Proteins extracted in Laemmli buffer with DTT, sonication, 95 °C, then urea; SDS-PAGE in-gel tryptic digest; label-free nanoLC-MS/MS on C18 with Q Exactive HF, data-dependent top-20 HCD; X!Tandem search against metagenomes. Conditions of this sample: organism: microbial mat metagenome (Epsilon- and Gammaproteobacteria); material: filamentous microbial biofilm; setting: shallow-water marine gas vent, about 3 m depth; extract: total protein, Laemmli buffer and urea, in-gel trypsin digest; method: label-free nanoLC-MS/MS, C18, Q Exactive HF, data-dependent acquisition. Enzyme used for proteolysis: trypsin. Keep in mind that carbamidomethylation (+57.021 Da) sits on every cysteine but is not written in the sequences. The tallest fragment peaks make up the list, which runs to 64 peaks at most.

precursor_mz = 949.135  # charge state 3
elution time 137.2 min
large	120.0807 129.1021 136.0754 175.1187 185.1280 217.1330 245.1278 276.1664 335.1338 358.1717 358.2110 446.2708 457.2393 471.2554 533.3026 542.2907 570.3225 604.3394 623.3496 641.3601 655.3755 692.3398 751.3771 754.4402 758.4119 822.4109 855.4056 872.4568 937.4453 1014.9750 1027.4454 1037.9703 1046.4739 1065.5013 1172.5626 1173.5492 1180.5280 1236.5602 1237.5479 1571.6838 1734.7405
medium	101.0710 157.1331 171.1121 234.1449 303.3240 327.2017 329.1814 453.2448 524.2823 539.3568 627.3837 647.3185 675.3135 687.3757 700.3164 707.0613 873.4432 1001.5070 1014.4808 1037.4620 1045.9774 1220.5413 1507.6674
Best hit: LAISQAAVPFIYGNYGDQN[Deamidated]AM[Oxidation]ASGITR (confidence 0.85); alternatively LAISQAAVPFIYGNYGDQN[Deamidated]AM[Oxidation]ASGLTR (confidence 0.15)
Modified residues: deamidation on N19 and oxidation on M21; Monoisotopic mass: 2844.3752 Da; Intensity explained: 69%; Observed mass: 2844.383 Da
Assigned peaks under the best match: 175.1187 y1, 276.1664 y2, 446.2708 y4, 533.3026 y5, 604.3394 y6, 751.3771 y7, 822.4109 y8, 937.4453 y9, 1065.5013 y10, 1180.5280 y11, 1237.5479 y12, 1571.6838 y15, 1734.7405 y16, 1046.4739 y19++, 185.1280 b2, 655.3755 b7, 754.4402 b8, 687.3757 y7-CH4SO, 758.4119 y8-CH4SO, 873.4432 y9-CH4SO, 1173.5492 y12-CH4SO, 1507.6674 y15-CH4SO, 1014.4808 y19-CH4SO++, 1037.4620 y19-H2O++, 1037.9703 y19-NH3++, 157.1331 a2, 627.3837 a7, 171.1121 AV internal, 217.1330 PF-CO internal, 245.1278 PF internal, 329.1814 ISQ internal, 335.1338 YGN internal, 358.1717 SQAA internal, 358.2110 PFI internal, 692.3398 PFIYGN internal, 101.0710 immonium Q, 120.0807 immonium F, 136.0754 immonium Y